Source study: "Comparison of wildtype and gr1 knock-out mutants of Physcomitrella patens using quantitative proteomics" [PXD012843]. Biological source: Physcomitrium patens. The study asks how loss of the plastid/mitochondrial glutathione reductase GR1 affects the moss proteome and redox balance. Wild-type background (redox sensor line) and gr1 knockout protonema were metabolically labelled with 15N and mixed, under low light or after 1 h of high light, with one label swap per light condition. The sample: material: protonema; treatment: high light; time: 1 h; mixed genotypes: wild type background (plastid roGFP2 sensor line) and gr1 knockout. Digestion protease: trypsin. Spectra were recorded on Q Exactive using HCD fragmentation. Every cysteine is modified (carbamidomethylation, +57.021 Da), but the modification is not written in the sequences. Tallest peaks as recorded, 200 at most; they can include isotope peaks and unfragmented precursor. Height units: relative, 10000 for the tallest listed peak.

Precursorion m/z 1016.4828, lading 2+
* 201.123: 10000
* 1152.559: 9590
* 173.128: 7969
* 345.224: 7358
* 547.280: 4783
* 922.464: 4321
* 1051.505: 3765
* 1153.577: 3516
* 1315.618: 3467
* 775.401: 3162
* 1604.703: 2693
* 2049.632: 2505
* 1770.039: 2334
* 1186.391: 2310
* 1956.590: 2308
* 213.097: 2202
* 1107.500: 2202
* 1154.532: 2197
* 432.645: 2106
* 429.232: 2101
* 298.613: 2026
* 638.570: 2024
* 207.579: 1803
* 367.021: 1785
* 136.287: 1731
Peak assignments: [(173.128, "a2"), (201.123, "b2"), (345.224, "y3"), (429.232, "b4"), (547.280, "y5"), (775.401, "y7"), (922.464, "y8"), (1051.505, "y9"), (1152.559, "y10"), (1315.618, "y11")]
Best candidate: SLLDSSNYTEFDISDGLR
Confidence: 99%
Modified residues: none
Theoretical neutral mass: 2030.9433 Da
Precursor mass error: +3.8 ppm
Bonds covered: 9 of 17
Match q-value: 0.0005
Peptide ends: one end was not made by the enzyme
Stretches of unproven order: S1-L2, L3-D4, S5-N7, D12-I13, S14-D15, G16-R18